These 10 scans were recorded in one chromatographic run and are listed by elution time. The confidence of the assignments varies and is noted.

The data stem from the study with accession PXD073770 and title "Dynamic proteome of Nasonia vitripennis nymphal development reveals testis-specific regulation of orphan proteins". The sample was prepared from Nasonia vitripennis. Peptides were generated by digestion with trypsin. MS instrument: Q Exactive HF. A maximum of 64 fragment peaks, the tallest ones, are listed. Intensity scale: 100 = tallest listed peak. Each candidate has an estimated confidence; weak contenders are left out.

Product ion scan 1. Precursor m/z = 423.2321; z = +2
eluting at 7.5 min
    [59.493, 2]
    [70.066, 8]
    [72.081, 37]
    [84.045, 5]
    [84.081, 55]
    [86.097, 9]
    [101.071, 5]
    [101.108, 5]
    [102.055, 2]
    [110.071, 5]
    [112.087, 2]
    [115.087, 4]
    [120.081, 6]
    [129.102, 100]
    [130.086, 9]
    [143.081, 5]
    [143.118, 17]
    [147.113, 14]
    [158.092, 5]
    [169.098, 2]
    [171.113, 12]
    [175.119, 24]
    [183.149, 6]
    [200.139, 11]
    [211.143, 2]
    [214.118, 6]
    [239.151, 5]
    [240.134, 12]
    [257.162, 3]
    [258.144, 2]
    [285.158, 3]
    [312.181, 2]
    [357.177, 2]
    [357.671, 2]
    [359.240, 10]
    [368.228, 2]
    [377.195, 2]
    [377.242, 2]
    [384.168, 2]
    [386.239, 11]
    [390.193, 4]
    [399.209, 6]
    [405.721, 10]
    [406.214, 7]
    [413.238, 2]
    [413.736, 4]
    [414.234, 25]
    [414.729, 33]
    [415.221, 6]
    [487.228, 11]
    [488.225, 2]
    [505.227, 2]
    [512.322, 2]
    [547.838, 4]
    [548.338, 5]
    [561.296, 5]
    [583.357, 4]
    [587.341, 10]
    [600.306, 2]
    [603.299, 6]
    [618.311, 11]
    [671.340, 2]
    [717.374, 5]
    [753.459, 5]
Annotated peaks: 84.045 [Q-NH3 immonium], 86.097 [L/I immonium], 101.071 [a_1], 112.087 [R-NH3 immonium], 158.092 [y_1-NH3], 175.119 [y_1], 359.240 [y_3], 414.234 [p-H2O++], 487.228 [b_4], 561.296 [y_5], 600.306 [b_5], 671.340 [b_6]
Peptide call: QRSDLAR
Match confidence: weak
Competing matches: nothing close

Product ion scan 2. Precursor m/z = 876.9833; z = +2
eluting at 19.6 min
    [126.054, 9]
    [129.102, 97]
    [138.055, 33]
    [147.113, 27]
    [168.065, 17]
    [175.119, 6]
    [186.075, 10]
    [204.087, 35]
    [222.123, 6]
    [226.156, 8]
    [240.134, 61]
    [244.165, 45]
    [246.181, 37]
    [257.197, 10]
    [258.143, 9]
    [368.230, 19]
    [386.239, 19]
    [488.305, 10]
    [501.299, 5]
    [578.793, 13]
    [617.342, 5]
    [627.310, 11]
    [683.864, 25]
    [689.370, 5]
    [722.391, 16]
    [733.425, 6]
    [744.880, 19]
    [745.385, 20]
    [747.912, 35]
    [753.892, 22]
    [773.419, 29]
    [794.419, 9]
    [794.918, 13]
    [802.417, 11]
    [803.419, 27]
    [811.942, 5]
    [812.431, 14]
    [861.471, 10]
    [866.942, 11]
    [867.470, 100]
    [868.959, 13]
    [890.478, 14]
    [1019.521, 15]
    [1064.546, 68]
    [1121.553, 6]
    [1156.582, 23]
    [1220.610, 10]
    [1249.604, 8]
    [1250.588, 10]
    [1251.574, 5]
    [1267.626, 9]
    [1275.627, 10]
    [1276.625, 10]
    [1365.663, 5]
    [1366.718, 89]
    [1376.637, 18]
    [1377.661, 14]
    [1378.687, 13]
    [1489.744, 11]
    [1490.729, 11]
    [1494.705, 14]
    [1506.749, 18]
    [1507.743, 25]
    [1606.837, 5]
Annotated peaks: none made
Peptide call: not identified

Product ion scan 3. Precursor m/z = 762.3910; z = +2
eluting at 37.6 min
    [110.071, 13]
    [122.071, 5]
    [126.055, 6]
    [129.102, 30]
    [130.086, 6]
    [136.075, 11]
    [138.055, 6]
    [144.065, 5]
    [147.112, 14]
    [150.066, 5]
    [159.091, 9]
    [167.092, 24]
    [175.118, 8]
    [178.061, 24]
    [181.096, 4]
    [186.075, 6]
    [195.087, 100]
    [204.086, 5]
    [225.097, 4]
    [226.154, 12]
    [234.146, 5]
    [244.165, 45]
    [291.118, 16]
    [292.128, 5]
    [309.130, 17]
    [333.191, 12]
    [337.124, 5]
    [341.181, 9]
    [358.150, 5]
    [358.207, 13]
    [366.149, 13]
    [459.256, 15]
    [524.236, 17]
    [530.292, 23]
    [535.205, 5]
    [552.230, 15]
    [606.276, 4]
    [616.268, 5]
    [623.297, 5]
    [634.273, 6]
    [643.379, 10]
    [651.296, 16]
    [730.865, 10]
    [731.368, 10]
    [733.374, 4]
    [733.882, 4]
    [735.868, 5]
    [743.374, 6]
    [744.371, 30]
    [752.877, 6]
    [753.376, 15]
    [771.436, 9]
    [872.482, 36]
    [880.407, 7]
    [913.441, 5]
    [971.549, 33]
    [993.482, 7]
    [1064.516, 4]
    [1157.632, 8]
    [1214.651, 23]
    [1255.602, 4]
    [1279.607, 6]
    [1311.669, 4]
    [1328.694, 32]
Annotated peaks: 129.102 [y_1-H2O], 130.086 [y_1-NH3], 147.112 [y_1], 333.191 [y_3-H2O], 530.292 [b_5], 643.379 [b_6], 753.376 [p-H2O++]
Peptide call: KVQSSIENTGEGFK
Match confidence: weak
Competing matches: nothing close

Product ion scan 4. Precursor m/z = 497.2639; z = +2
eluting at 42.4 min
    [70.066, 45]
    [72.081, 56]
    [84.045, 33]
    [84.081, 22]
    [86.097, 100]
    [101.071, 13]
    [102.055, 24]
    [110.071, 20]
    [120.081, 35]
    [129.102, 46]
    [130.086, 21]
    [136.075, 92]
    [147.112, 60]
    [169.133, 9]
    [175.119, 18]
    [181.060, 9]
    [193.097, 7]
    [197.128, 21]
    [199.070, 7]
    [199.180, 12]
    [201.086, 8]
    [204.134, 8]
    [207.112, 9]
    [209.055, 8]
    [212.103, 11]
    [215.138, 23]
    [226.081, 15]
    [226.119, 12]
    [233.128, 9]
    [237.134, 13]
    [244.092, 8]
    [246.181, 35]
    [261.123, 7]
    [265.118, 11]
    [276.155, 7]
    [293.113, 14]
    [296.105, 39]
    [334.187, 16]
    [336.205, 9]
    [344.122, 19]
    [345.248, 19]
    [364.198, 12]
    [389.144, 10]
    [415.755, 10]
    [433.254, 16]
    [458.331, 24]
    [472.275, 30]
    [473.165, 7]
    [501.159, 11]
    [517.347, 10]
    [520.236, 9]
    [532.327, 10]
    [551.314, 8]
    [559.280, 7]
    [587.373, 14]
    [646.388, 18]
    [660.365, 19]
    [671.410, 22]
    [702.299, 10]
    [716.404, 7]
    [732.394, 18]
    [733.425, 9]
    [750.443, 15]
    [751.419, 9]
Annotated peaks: 72.081 [V immonium], 84.045 [E-H2O immonium], 84.081 [K-NH3 immonium], 86.097 [L/I immonium], 102.055 [a_1], 129.102 [y_1-H2O], 130.086 [y_1-NH3], 136.075 [Y immonium], 147.112 [y_1], 226.081 [b_2-H2O], 244.092 [b_2], 246.181 [y_2], 265.118 [internal YE-CO], 293.113 [internal YE], 345.248 [y_3], 389.144 [b_3-H2O], 458.331 [y_4], 520.236 [internal NYEL], 587.373 [y_5], 750.443 [y_6]
Peptide call: ENYELVVK
Match confidence: strong
Competing matches: nothing close

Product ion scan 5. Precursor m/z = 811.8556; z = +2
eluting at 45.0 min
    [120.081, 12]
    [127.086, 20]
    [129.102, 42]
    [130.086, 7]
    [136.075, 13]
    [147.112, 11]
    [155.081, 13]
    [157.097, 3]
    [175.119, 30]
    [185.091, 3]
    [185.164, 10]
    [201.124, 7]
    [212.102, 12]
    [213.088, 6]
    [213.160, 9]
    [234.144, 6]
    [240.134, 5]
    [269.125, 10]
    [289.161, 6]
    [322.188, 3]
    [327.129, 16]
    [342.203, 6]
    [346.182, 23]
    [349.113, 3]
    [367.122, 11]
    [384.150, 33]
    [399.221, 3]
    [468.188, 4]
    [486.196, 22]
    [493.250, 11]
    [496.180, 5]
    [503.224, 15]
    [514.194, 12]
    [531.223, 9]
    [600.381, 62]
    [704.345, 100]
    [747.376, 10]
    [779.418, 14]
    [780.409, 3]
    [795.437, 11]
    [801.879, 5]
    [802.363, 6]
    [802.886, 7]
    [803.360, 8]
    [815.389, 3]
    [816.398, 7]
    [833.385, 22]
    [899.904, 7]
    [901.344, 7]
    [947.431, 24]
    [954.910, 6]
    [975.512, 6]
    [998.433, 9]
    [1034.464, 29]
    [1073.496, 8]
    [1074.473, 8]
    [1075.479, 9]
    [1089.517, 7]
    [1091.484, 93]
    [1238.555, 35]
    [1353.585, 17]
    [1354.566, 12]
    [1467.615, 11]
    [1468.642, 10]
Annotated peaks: none made
Peptide call: no confident match
Several fragments fit a peptide of similar m/z: GPNDFGSNEPNFGNR (2+, m/z 811.36): 155.081 [b_2], 175.119 [y_1], 269.125 [b_3], 289.161 [y_2], 346.182 [y_3], 384.150 [b_4], 493.250 [y_4], 531.223 [b_5], 704.345 [y_6], 833.385 [y_7], 947.431 [y_8], 1034.464 [y_9], 1091.484 [y_10], 1238.555 [y_11], 1353.585 [y_12]

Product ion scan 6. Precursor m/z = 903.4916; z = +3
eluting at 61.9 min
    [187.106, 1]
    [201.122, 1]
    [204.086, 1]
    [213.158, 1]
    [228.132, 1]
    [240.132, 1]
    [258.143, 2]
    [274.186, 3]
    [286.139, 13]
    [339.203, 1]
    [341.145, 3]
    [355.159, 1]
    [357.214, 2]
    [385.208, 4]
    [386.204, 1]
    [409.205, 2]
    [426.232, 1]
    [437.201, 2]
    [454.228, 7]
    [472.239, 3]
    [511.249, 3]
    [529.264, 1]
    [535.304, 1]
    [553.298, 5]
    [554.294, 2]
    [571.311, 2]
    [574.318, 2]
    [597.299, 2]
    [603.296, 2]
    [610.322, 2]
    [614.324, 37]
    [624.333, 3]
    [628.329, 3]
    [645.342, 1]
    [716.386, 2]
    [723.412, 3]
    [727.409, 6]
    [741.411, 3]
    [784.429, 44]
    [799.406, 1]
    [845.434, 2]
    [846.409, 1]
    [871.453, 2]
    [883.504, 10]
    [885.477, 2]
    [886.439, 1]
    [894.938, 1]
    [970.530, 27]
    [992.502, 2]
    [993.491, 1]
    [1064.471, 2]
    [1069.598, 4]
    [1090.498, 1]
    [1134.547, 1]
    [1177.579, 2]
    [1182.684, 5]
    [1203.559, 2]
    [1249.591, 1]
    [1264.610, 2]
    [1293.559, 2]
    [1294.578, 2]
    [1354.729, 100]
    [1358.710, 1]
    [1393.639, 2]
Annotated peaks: none made
Peptide call: not identified

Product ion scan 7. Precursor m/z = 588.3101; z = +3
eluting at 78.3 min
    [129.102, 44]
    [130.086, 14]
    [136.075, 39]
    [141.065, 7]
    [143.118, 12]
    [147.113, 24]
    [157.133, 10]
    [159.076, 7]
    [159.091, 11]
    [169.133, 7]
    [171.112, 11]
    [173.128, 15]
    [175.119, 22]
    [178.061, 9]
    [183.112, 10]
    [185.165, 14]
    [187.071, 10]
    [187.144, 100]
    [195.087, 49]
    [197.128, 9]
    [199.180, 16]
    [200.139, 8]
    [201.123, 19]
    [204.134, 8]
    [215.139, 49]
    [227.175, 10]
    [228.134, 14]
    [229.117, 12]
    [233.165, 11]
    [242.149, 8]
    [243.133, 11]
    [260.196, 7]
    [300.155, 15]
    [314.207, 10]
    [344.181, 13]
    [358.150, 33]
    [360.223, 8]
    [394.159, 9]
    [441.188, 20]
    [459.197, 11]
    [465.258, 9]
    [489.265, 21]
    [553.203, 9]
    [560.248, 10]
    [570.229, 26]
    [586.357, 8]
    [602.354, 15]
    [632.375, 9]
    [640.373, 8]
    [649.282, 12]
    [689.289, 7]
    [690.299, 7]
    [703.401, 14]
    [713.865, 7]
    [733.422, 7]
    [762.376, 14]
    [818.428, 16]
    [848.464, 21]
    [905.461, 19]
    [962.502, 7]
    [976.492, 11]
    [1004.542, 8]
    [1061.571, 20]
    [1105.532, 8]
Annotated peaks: none made
Peptide call: no reliable match

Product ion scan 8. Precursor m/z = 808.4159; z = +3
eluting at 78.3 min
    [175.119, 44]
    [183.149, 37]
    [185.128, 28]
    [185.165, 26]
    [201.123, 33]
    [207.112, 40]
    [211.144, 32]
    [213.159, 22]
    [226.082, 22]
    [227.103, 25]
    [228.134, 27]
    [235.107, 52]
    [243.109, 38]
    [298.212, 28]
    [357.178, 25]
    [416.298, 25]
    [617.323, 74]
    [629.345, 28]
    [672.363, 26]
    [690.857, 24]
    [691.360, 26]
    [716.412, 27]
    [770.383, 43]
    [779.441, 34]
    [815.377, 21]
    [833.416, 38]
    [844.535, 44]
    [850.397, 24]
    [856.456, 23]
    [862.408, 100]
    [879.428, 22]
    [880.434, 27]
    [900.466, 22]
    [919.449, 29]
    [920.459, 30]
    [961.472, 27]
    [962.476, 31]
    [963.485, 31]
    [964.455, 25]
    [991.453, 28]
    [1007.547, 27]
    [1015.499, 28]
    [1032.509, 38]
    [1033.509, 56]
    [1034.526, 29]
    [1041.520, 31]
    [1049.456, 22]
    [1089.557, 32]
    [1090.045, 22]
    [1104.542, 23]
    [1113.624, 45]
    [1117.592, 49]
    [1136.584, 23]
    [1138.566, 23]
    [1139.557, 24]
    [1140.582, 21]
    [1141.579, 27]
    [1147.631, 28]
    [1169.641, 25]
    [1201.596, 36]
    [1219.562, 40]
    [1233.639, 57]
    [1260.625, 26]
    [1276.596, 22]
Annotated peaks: none made
Peptide call: unknown

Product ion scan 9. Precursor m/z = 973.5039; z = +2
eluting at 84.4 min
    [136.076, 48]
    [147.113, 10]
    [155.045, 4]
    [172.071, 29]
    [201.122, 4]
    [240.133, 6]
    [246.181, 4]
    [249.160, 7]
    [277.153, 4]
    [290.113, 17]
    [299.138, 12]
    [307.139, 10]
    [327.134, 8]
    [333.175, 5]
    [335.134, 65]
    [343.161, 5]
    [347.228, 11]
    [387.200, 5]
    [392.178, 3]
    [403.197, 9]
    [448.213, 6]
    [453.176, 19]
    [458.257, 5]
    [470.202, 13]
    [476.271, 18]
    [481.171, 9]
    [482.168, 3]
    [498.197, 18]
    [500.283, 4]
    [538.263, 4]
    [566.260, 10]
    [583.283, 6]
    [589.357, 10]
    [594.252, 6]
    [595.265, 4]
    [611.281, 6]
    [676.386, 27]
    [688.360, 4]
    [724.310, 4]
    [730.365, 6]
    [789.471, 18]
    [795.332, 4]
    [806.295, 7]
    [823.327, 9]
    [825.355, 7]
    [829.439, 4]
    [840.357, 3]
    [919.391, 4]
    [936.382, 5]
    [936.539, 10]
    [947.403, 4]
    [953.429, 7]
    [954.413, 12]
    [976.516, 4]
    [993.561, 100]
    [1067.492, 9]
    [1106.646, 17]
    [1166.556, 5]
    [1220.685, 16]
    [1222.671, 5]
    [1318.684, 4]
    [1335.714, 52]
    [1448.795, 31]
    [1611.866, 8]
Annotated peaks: none made
Peptide call: unknown

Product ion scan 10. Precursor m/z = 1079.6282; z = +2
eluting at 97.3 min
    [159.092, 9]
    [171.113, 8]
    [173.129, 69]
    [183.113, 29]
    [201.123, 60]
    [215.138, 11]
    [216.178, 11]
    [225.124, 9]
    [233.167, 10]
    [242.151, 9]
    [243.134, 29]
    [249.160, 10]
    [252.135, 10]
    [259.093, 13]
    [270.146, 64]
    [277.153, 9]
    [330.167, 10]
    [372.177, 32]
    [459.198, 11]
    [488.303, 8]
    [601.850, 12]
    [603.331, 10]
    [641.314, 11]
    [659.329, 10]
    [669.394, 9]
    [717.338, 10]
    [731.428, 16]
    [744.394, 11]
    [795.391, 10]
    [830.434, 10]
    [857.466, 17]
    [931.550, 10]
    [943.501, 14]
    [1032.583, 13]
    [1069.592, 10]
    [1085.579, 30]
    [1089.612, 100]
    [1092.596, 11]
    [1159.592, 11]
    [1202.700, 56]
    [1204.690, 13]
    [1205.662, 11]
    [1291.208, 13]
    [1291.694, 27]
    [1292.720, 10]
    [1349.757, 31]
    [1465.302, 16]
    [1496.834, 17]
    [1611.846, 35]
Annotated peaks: none made
Peptide call: unassigned